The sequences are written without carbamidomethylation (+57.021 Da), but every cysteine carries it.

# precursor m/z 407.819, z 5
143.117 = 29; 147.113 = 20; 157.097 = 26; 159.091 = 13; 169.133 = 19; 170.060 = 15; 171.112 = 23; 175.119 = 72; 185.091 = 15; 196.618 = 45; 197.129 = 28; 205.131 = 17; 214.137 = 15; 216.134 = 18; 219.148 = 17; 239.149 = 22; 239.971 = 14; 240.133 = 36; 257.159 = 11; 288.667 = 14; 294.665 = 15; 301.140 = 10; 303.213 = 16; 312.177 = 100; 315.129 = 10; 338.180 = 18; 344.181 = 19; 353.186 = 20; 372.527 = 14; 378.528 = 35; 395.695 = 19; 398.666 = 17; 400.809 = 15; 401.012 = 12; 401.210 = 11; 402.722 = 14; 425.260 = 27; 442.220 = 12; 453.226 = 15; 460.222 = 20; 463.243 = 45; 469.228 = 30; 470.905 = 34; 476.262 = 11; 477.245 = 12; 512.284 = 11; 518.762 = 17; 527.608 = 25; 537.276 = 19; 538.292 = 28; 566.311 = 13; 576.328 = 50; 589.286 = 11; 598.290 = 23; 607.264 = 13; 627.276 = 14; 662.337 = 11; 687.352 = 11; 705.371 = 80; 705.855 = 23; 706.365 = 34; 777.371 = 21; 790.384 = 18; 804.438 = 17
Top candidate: KQPTGLSKEDFVEICKR [99%]
PTMs: only the fixed ones | Theoretical neutral mass: 2034.0568 Da | From protein: Multiple myeloma tumor-associated protein 2 homolog (Mmtag2, Q99LX5) | Residues whose order the peaks leave open: K1-Q2, P3-T4, E9-D10
Peak annotations:
- 175.119: y1
- 239.149: b2-H2O
- 240.133: b2-NH3
- 257.159: b2
- 288.667: y4²⁺
- 303.213: y2
- 344.181: y5-H2O²⁺
- 353.186: y5²⁺
- 402.722: y6²⁺
- 463.243: y3
- 470.905: y11³⁺
- 476.262: y7²⁺
- 512.284: b5
- 527.608: y13³⁺
- 576.328: y4
- 589.286: y9-H2O²⁺
- 598.290: y9²⁺
- 662.337: y10²⁺
- 687.352: y5-H2O
- 705.371: y5
- 705.855: y11²⁺
- 706.365: y11²⁺ iso1
- 804.438: y6

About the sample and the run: Source species: Mus musculus. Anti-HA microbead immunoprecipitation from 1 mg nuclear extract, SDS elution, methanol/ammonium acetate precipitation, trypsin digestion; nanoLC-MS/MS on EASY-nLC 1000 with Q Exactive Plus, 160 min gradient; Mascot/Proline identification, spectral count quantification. The sample: strain: E14TG2a embryonic stem cells; material: nuclear extract; genotype: control (no tagged E2F6); treatment: anti-HA immunoprecipitation. Run on Q Exactive Plus.